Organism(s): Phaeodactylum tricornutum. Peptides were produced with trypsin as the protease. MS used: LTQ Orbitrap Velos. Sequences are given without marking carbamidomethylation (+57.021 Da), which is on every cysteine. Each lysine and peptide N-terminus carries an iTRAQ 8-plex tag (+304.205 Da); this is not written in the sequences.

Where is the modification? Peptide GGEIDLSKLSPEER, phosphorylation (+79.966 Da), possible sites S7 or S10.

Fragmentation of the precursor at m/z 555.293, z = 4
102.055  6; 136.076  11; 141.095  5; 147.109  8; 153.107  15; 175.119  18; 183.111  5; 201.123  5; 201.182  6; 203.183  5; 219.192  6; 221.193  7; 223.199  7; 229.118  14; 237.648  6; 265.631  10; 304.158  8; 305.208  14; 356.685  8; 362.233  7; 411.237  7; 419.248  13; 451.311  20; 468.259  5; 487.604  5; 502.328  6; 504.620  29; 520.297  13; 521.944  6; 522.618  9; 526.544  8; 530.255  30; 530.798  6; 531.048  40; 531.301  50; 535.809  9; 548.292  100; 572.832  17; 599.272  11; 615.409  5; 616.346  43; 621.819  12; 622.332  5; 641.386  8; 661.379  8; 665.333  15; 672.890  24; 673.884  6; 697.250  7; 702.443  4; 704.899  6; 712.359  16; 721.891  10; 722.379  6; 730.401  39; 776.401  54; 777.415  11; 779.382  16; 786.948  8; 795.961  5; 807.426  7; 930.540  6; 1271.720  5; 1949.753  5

Looking at y7^2 at 621.819, y5 at 697.250 and b8^2 at 704.899, the match is with S10, not with S7. GGEIDLSKLS[Phospho]PEER, with S10 as the site.

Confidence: 99%
Ion assignments:
175.119 y1 +R
304.158 y2 +E
530.255 y4 +PE
265.631 y4^2
697.250 y5 +S[Phospho]
621.819 y7^2 +KL
665.333 y8^2 +S
721.891 y9^2 +L
779.382 y10^2 +D
362.233 b1 +G
419.248 b2 +G
548.292 b3 +E
661.379 b4 +I
776.401 b5 +D
704.899 b8^2 +LSK
599.272 y5-H3PO4
712.359 y6-H3PO4
356.685 y6-H3PO4^2
572.832 y7-H3PO4^2
616.346 y8-H3PO4^2
672.890 y9-H3PO4^2
730.401 y10-H3PO4^2
786.948 y11-H3PO4^2
795.961 b10-H3PO4^2
520.297 a3
530.798 precursor-H3PO4^4
183.111 internal-LS-H2O
201.123 internal-LS
229.118 internal-ID
102.055 imm. E
305.208 whole tag